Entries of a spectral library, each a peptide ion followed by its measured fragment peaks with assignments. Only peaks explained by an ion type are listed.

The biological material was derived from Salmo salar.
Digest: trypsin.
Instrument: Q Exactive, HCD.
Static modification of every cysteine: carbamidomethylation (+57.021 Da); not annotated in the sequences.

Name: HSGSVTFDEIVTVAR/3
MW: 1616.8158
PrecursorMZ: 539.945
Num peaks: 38
120.081 57 F immonium
143.118 2 int(VA-CO)
158.092 3 y1-NH3
171.113 3 int(VA)
173.128 8 int(VT-CO)
175.119 31 y1
183.113 4 int(VT-H2O)
201.123 12 int(VT)
225.098 19 b2
229.130 17 y2-NH3
235.108 2 int(FD-CO)
245.077 18 int(DE)
246.156 8 y2
263.103 14 int(FD)
276.134 8 b6-H2O²⁺
282.120 3 b3
314.206 3 int(IVT)
328.198 3 y3-NH3
345.224 14 y3
351.143 4 b4-H2O
358.159 2 int(DEI)
364.152 4 int(TFD)
369.152 9 b4
440.224 4 a5
446.272 77 y4
450.208 14 b5-H2O
468.219 21 b5
545.341 100 y5
551.258 32 b6-H2O
569.266 18 b6
658.424 28 y6
769.463 3 y7-H2O
787.467 14 y7
831.358 26 b8
902.493 13 y8
932.407 4 a9
942.402 5 b9-H2O
960.404 34 b9
Reliability: high

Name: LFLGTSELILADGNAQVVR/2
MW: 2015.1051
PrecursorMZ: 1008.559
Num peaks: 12
175.118 14 y1
233.164 29 a2
261.159 42 b2
743.413 96 y7
858.440 53 y8
929.482 100 y9
1024.551 9 y10-H2O
1042.561 94 y10
1155.651 58 y11
1268.734 31 y12
1397.781 28 y13
1484.798 12 y14
Reliability: high

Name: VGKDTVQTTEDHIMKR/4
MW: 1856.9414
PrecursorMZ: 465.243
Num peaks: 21
129.103 100 a2
158.093 7 y1-NH3
175.120 54 y1
186.123 15 int(GK)
201.122 10 int(TV)
203.103 6 int(TT)
303.211 7 y2
342.700 11 y5²⁺
400.217 12 b4
434.253 32 y3
473.271 14 a5
483.257 8 b5-H2O
501.265 15 b5
515.263 9 y8²⁺
547.335 38 y4
556.785 8 y9-H2O²⁺
565.781 16 y9²⁺
620.805 9 y10-H2O²⁺
621.302 26 y10-NH3²⁺
684.402 28 y5
799.426 15 y6
Reliability: high

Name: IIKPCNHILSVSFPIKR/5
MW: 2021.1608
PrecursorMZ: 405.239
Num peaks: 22
159.112 19 int(SV-CO)
175.119 32 y1
187.107 4 int(SV)
199.180 14 a2
201.123 5 int(LS)
242.185 4 int(IK)
257.180 29 y4²⁺
286.187 5 y2-NH3
303.213 19 y2
416.298 9 y3
423.765 4 y7²⁺
432.228 8 b7²⁺
496.323 7 y4-NH3
509.193 37 int(PCNH)
513.351 100 y4
523.817 6 y9²⁺
622.272 18 int(PCNHI)
660.418 10 y5
735.362 7 int(PCNHIL)
747.449 62 y6
933.554 21 y8
1046.638 9 y9
Reliability: high